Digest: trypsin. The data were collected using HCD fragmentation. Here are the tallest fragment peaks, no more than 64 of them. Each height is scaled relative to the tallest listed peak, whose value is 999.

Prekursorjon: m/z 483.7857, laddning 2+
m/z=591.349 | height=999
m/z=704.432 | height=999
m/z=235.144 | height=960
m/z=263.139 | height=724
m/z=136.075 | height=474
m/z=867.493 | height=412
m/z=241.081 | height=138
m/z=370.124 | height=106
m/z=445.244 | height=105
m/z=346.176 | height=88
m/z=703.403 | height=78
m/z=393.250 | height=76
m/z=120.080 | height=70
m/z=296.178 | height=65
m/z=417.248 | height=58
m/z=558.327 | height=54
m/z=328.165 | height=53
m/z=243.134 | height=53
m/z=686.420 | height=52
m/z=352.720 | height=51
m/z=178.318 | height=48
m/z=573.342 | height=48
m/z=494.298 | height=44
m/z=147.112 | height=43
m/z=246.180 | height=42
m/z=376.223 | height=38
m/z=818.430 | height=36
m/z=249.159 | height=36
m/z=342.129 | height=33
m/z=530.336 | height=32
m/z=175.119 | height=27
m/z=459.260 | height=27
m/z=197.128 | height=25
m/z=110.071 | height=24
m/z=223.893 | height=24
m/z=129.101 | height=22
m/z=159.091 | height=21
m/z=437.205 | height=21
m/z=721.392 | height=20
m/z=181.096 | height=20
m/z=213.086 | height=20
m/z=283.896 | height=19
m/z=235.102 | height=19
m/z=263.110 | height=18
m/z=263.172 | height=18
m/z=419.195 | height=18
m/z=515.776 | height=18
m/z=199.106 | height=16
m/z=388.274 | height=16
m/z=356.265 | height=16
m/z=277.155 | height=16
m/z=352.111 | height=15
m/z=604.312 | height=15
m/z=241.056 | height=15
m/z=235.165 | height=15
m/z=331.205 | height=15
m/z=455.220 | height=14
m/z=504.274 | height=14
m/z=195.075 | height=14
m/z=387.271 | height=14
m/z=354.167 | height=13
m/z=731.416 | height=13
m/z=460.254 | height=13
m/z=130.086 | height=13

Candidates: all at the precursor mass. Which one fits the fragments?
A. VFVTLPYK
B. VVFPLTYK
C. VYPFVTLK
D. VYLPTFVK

D, sequence VYLPTFVK. Matched fragment ions of the b and y series: 2 for A, 2 for B, 5 for C and 12 for D.

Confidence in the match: very high, 99%
Annotated peaks: immonium F 120.080; y1-18 129.101; y1-17 130.086; immonium Y 136.075; y1 147.112; internal-PT-18 181.096; internal-PT 199.106; a2 235.144; y2 246.180; internal-YL-28 249.159; b2 263.139; internal-YL 277.155; y5^2+ 296.178; internal-PTF-18 328.165; internal-PTF 346.176; y6^2+ 352.720; b3 376.223; y3 393.250; internal-PTFV 445.244; internal-LPTF 459.260; y4 494.298; y5-18 573.342; y5 591.349; y6-18 686.420; y6 704.432; b6 721.392; y7 867.493